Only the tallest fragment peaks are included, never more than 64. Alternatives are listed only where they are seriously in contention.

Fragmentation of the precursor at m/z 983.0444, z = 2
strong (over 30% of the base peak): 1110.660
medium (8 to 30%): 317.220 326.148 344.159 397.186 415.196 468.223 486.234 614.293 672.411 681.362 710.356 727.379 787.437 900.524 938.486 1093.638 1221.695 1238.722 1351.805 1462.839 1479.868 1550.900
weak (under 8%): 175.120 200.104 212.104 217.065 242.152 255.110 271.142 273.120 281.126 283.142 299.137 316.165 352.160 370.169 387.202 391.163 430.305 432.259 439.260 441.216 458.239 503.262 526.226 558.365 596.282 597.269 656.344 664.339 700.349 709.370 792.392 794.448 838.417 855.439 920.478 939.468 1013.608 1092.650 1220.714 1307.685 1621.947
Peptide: AGGSAAAQLQPLLDNQIGLK
Estimated confidence: 0.99
PTMs: none
Elemental formula: C85H145N25O28
Calculated mass: 1964.0691 Da
Backbone bonds with an ion: 14 of 19
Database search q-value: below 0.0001
Ion assignments:
- 317.22: y3
- 430.31: y4
- 558.37: y5
- 672.41: y6
- 787.44: y7
- 900.52: y8
- 1013.61: y9
- 1110.66: y10
- 1238.72: y11
- 1351.81: y12
- 1479.87: y13
- 1550.90: y14
- 1621.95: y15
- 273.12: b4
- 344.16: b5
- 415.20: b6
- 486.23: b7
- 614.29: b8
- 727.38: b9
- 855.44: b10
- 1092.65: y10-18
- 1093.64: y10-17
- 1220.71: y11-18
- 1221.70: y11-17
- 1462.84: y13-17
- 255.11: b4-18
- 326.15: b5-18
- 397.19: b6-18
- 468.22: b7-18
- 596.28: b8-18
- 597.27: b8-17
- 709.37: b9-18
- 710.36: b9-17
- 838.42: b10-17
- 316.17: a5
- 387.20: a6
- 458.24: a7
- 200.10: AQ internal
- 242.15: QL internal
- 271.14: AAQ internal
- 439.26: PLLD internal
- 681.36: PLLDNQ internal

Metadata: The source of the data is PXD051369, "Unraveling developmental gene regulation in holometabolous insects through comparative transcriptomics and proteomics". Sample source (organism): Bombyx mori. Recorded for this sample: material: whole animal; time: egg, freshly laid (white); stage: egg. The protein sample was treated with trypsin for digestion. The instrument in this experiment was Orbitrap Exploris 480; ions were fragmented by HCD.